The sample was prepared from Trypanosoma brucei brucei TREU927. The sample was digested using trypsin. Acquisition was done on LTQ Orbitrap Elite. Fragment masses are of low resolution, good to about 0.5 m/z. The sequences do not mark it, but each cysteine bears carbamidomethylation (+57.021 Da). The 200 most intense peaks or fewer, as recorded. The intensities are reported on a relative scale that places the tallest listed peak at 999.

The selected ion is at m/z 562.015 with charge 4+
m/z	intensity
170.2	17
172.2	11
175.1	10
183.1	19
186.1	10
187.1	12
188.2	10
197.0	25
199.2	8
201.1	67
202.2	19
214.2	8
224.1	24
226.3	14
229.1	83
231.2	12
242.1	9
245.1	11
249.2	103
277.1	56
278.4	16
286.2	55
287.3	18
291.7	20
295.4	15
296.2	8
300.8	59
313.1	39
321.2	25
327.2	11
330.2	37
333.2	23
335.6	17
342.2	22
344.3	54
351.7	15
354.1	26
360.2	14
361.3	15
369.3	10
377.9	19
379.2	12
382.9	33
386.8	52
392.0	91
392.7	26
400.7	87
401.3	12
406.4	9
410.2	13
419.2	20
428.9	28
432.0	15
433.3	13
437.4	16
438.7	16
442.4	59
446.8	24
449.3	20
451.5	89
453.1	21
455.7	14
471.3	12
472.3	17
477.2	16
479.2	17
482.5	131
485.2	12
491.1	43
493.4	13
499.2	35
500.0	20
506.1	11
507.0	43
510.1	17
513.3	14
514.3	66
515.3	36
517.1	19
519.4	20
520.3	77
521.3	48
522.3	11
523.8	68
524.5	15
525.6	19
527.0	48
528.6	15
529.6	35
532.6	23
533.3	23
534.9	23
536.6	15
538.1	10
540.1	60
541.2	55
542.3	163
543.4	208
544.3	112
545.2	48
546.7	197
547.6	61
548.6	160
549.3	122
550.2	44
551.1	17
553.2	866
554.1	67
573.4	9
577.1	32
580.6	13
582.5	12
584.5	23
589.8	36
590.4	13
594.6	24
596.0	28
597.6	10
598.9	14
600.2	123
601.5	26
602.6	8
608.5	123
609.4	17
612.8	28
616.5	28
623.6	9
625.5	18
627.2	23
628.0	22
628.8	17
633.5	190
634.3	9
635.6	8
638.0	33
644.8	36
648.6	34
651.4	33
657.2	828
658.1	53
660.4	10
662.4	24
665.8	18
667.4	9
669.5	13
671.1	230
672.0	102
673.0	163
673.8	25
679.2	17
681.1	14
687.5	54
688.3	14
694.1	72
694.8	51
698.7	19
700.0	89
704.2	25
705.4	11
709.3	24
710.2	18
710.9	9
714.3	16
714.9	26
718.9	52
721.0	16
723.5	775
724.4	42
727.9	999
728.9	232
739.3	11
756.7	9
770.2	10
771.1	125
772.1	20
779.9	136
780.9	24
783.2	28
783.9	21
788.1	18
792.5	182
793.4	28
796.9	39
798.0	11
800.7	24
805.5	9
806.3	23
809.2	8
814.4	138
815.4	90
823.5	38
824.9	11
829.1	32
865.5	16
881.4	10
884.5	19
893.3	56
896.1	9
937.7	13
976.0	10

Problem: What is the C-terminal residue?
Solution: K, that is, lysine.

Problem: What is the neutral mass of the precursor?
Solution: Result 2244.031 Da; calc: (m/z − 1.00728) × 4.

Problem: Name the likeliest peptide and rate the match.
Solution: GRVWTSLTEEEREAYCMK 0.99

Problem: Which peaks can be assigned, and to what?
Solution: b3 (313.1), b7++ (400.7), b8++ (451.5), b12+++ or y11+++ (482.5), y13+++ or b14+++ (549.3), b5 (600.2), y9++ (608.5), y10++ (673.0), b6 (687.5), b6 13C (688.3), y11++ (723.5), y12-H2O++ (771.1), y12++ (779.9)

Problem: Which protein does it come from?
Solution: Uncharacterized protein (Tb07.13M20.300, Q57YB5), residues 309 to 326.